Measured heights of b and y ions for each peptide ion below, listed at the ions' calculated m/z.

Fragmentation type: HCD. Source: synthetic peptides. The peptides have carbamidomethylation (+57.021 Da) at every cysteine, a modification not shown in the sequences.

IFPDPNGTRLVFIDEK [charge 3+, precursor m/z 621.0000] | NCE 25
147.113|8 = y(1)
261.160|206 = b(2)
276.155|60 = y(2)
391.182|15 = y(3)
651.335|6 = y(5)
694.880|372 = y(12)^2
752.394|25 = y(13)^2
800.920|999 = y(14)^2
874.454|32 = y(15)^2

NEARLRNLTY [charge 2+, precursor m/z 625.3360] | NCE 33
182.081|238 = y(1)
244.093|161 = b(2)
283.129|174 = y(2)
370.712|87 = b(6)^2
427.733|145 = b(7)^2
471.231|56 = b(4)
484.275|48 = b(8)^2
503.793|999 = y(8)^2
534.799|122 = b(9)^2
666.357|51 = y(5)
779.441|138 = y(6)

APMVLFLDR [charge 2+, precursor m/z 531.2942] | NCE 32
169.097|332 = b(2)
175.119|223 = y(1)
290.146|40 = y(2)
300.138|221 = b(3)
399.206|124 = b(4)
403.230|113 = y(3)
447.249|7 = y(7)^2
495.776|362 = y(8)^2
512.290|31 = b(5)
550.298|527 = y(4)
663.382|999 = y(5)
762.451|901 = y(6)
772.443|8 = b(7)
893.491|839 = y(7)
990.544|74 = y(8)

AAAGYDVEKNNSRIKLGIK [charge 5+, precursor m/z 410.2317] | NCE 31
136.074|999 = Y immonium
143.081|423 = b(2)
147.113|729 = y(1)
159.113|20 = y(3)^2
214.119|40 = b(3)
260.197|233 = y(2)
271.140|20 = b(4)
317.218|125 = y(3)
424.270|68 = y(11)^3
430.302|91 = y(4)
457.811|26 = y(8)^2
467.284|67 = y(12)^3
500.307|157 = y(13)^3
538.649|399 = y(14)^3
571.854|231 = y(10)^2
593.004|248 = y(15)^3
612.011|558 = y(16)^3
635.690|122 = y(17)^3
635.901|298 = y(11)^2
700.423|495 = y(12)^2
749.957|272 = y(13)^2
807.470|409 = y(14)^2
1142.700|26 = y(10)

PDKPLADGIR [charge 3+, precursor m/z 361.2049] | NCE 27
175.119|180 = y(1)
213.087|125 = b(2)
219.621|20 = b(4)^2
230.629|23 = y(4)^2
266.148|20 = y(5)^2
276.163|83 = b(5)^2
288.203|49 = y(2)
311.682|41 = b(6)^2
341.182|118 = b(3)
345.224|999 = y(3)
369.195|75 = b(7)^2
371.216|379 = y(7)^2
435.264|162 = y(8)^2
438.235|24 = b(4)
460.251|966 = y(4)
492.777|277 = y(9)^2
531.289|965 = y(5)
551.319|46 = b(5)
622.356|16 = b(6)
644.373|138 = y(6)
741.425|657 = y(7)
794.404|14 = b(8)

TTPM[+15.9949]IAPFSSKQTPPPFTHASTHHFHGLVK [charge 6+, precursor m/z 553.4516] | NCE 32
147.113|524 = y(1)
203.103|485 = b(2)
246.181|146 = y(2)
416.287|291 = y(4)
419.240|324 = y(7)^2
447.191|776 = b(4)
457.574|118 = y(12)^3
487.770|89 = y(8)^2
491.257|122 = y(13)^3
540.279|65 = y(14)^3
560.275|999 = b(5)
572.630|385 = y(15)^3
581.809|92 = y(10)^2
604.981|608 = y(16)^3
617.328|295 = y(11)^2
631.312|165 = b(6)
637.332|742 = y(17)^3
653.329|87 = b(12)^2
685.857|238 = y(12)^2
700.414|179 = y(6)
728.365|112 = b(7)
736.381|341 = y(13)^2
781.388|86 = b(22)^3
785.410|231 = y(21)^3
809.916|178 = y(14)^2
814.421|140 = y(22)^3
837.473|211 = y(7)
849.432|117 = b(16)^2
858.442|841 = y(15)^2
906.968|647 = y(16)^2
955.495|339 = y(17)^2
1006.018|74 = y(18)^2
1162.612|70 = y(10)
1233.649|75 = y(11)

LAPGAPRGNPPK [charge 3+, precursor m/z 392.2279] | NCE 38
147.113|187 = y(1)
171.113|6 = y(3)^2
185.128|425 = b(2)
244.166|957 = y(2)
334.696|4 = y(6)^2
341.218|999 = y(3)
383.222|181 = y(7)^2
418.741|91 = y(8)^2
447.251|644 = y(9)^2
455.261|19 = y(4)
495.778|322 = y(10)^2
512.283|45 = y(5)
531.296|17 = y(11)^2
765.437|357 = y(7)
836.474|57 = y(8)
893.495|347 = y(9)
990.548|13 = y(10)

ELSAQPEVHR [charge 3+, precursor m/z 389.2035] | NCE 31
156.593|12 = y(2)^2
175.119|233 = y(1)
206.127|20 = y(3)^2
243.134|19 = b(2)
270.648|6 = y(4)^2
312.178|160 = y(2)
319.174|371 = y(5)^2
330.166|10 = b(3)
401.203|47 = b(4)
411.246|284 = y(3)
462.238|12 = y(8)^2
529.262|5 = b(5)
540.289|225 = y(4)
637.342|999 = y(5)
765.400|46 = y(6)
836.437|9 = y(7)

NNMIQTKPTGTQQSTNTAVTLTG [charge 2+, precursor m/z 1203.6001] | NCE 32
177.087|168 = y(2)
229.093|718 = b(2)
290.171|77 = y(3)
360.134|999 = b(3)
473.218|391 = b(4)
601.276|128 = b(5)
702.324|207 = b(6)
721.856|124 = b(13)^2
830.419|128 = b(7)
872.918|52 = b(16)^2
923.442|274 = b(17)^2
927.472|107 = b(8)
958.960|102 = b(18)^2
1008.494|82 = b(19)^2
1028.519|71 = b(9)
1186.589|186 = b(11)
1314.647|188 = b(12)
1442.706|203 = b(13)
1529.738|131 = b(14)
1630.785|112 = b(15)
1744.828|99 = b(16)
1916.913|94 = b(18)

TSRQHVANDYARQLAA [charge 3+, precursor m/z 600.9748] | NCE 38
161.092|355 = y(2)
305.656|632 = b(5)^2
345.188|100 = b(3)
355.191|274 = b(6)^2
390.709|137 = b(7)^2
473.247|155 = b(4)
505.244|103 = b(9)^2
610.306|999 = b(5)
664.839|281 = y(12)^2
709.374|133 = b(6)
728.868|300 = y(13)^2
792.436|389 = y(7)
806.919|237 = y(14)^2
820.916|180 = b(14)^2
856.435|95 = b(15)^2
1009.481|177 = b(9)
1021.506|168 = y(9)
1092.543|224 = y(10)

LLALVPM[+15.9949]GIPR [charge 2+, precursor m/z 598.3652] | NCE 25
175.119|4 = y(1)
227.175|236 = b(2)
272.172|58 = y(2)
298.213|301 = b(3)
343.686|155 = y(6)^2
385.256|3 = y(3)
393.221|39 = y(7)^2
411.297|209 = b(4)
442.277|9 = y(4)
449.763|9 = y(8)^2
485.281|43 = y(9)^2
510.365|190 = b(5)
541.823|16 = y(10)^2
589.313|8 = y(5)
607.418|2 = b(6)
686.365|999 = y(6)
754.453|1 = b(7)
785.434|202 = y(7)
811.475|3 = b(8)
898.518|115 = y(8)
924.559|13 = b(9)
969.555|235 = y(9)
1021.611|1 = b(10)
1082.639|7 = y(10)

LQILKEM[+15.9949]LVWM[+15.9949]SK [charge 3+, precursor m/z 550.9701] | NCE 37
147.113|999 = y(1)
234.145|220 = y(2)
242.150|463 = b(2)
355.234|45 = b(3)
381.180|195 = y(3)
567.260|377 = y(4)
592.296|176 = y(9)^2
648.838|120 = y(10)^2
666.328|165 = y(5)
705.380|54 = y(11)^2
779.412|97 = y(6)
872.491|41 = b(7)
926.447|92 = y(7)
1055.490|112 = y(8)
1183.585|36 = y(9)

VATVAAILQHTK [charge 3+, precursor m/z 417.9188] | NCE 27
147.113|108 = y(1)
171.113|682 = b(2)
248.160|164 = y(2)
272.160|359 = b(3)
313.685|98 = y(5)^2
370.227|141 = y(6)^2
385.219|260 = y(3)
405.745|187 = y(7)^2
441.264|541 = y(8)^2
442.266|28 = b(5)
490.798|290 = y(9)^2
513.278|324 = y(4)
541.322|487 = y(10)^2
576.840|455 = y(11)^2
626.362|739 = y(5)
739.446|456 = y(6)
810.483|509 = y(7)
881.520|999 = y(8)
980.589|84 = y(9)

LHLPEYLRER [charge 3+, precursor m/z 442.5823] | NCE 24
175.119|25 = y(1)
251.150|336 = b(2)
304.162|3 = y(2)
364.234|117 = b(3)
368.709|56 = y(5)^2
433.230|8 = y(6)^2
460.263|1 = y(3)
481.756|597 = y(7)^2
538.298|999 = y(8)^2
573.347|2 = y(4)
576.314|4 = b(9)^2
590.330|8 = b(5)
606.828|108 = y(9)^2
736.410|2 = y(5)
753.393|3 = b(6)
865.453|2 = y(6)
962.505|6 = y(7)